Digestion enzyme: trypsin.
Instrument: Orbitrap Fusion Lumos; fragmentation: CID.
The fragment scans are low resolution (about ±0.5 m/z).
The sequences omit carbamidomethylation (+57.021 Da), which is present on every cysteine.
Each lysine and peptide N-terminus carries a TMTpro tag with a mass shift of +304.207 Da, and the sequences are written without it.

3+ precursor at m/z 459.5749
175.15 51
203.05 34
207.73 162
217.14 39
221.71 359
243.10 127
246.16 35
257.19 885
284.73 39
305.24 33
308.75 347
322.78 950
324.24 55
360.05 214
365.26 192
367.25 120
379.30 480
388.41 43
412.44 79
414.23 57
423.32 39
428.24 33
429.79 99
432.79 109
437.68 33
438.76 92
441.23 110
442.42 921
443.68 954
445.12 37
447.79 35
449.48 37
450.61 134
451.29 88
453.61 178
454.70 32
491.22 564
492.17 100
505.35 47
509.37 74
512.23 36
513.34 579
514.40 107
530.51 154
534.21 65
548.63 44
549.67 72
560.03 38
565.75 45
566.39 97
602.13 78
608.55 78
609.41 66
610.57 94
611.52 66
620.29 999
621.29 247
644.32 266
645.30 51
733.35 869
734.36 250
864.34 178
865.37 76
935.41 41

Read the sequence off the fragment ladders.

Neutral mass 1375.703 Da (precursor m/z 459.5749, 3+).

Beginning at water plus a proton (19.018), read the y ions from the C-terminus:
y1 175.15: +156.13 = R
y3 360.05: +184.90 = tentatively A + N, or G + Q, order unknown
y4 491.22: +131.17 = M
y5 620.29: +129.07 = E
y6 733.35: +113.06 = L/I
y7 864.34: +130.99 = M
y8 935.41: +71.07 = A
Gap between the last y ion and the whole peptide (MH+): 441.30 = H with the terminal +304.21

b ions, from the N-terminus, starting at a proton (1.007):
b2 513.34: +512.33 = tentatively A + H, after taking off the terminal +304.21, order unknown
b3 644.32: +130.98 = M

Putting the steps together: HAMLEM<184.90>R. This is not a full sequence. Read L as L or I.

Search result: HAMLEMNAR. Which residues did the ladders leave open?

NA accounts for the 184.90 gap (calc. 185.080).
Its calculated mass is 1375.703 Da, and the precursor gives 1375.703.

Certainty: 99%
Assigned peaks:
- y1, 175.15
- b1^2, 221.71
- b2^2, 257.19
- b3^2, 322.78
- y3, 360.05
- y6^2, 367.25
- b4^2, 379.30
- a1, 414.23
- y7^2, 432.79
- b5^2, 443.68
- p-H2O^3, 453.61
- y4, 491.22
- y4 13C, 492.17
- b6^2, 509.37
- b2, 513.34
- b2 13C, 514.40
- b7^2, 566.39
- y5, 620.29
- y5 13C, 621.29
- b3, 644.32
- b3 13C, 645.30
- y6, 733.35
- y6 13C, 734.36
- y7, 864.34
- y7 13C, 865.37
- y8, 935.41